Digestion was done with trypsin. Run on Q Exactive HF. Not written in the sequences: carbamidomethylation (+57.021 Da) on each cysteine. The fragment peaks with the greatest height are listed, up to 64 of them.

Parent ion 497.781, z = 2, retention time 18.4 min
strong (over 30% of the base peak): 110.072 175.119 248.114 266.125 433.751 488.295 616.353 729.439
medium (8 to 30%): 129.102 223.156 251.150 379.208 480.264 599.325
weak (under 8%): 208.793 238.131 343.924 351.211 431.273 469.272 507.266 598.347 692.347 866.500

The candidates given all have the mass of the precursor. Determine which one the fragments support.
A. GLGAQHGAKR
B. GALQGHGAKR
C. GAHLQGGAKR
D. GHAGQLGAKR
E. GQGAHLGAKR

GAHLQGGAKR, listed as C. The b and y ions that match come to 4 for A, 6 for B, 12 for C, 6 for D and 4 for E.

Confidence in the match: 99%
Fragment ions:
ion	m/z
imm H	110.072
y1	175.119
int. HL-CO	223.156
a3	238.131
b3-H2O	248.114
int. HL	251.150
b3	266.125
a4	351.211
b4	379.208
y4	431.273
y8++	433.751
y9++	469.272
y5	488.295
b5	507.266
y6-NH3	599.325
y6	616.353
b8	692.347
y7	729.439
y8	866.500